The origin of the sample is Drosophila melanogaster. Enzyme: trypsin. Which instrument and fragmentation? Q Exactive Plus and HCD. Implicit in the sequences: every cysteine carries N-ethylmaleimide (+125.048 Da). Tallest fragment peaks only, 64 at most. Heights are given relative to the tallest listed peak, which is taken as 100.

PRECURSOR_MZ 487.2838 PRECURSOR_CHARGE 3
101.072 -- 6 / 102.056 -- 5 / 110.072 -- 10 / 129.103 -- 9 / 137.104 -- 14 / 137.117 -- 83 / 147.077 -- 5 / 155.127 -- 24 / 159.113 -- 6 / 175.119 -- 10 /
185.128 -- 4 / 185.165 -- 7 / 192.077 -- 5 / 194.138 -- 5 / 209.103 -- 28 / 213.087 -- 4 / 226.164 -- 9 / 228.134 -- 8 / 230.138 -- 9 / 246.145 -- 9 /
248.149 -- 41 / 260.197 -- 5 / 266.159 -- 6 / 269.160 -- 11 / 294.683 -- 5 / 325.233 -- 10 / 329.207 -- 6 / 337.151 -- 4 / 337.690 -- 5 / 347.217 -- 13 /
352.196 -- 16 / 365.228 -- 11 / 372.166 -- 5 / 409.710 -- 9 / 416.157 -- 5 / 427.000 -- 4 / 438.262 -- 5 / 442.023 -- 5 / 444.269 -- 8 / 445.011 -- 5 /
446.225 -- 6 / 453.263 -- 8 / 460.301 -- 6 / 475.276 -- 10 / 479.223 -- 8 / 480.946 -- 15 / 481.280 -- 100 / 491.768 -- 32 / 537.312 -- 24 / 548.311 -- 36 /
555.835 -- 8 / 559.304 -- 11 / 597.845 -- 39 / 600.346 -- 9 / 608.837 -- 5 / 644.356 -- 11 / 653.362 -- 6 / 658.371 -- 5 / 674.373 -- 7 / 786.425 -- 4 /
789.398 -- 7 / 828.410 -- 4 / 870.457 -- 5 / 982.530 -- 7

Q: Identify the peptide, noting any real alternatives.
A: EK[+8.0142]VLGK[+8.0142]DHPDVAK[+8.0142]
ID confidence: 99%

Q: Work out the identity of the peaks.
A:
102.06 a1
110.07 immonium H
137.12 y1-H2O
155.13 y1
194.14 internal GK[+8.0142]
213.09 internal PD
226.16 y2
248.15 b2-H2O
266.16 b2
269.16 y5^2+
325.23 y3
337.69 y6^2+
347.22 b3-H2O
365.23 b3
444.27 y12^3+
446.23 internal GK[+8.0142]DH
453.26 b8-H2O^2+
460.30 b4-H2O
481.28 parent-H2O^3+
491.77 y9^2+
537.31 y5
548.31 y10^2+
559.30 b10-H2O^2+
597.85 y11^2+
608.84 b11-H2O^2+
644.36 b12-H2O^2+
653.36 b12^2+
674.37 y6
789.40 y7
982.53 y9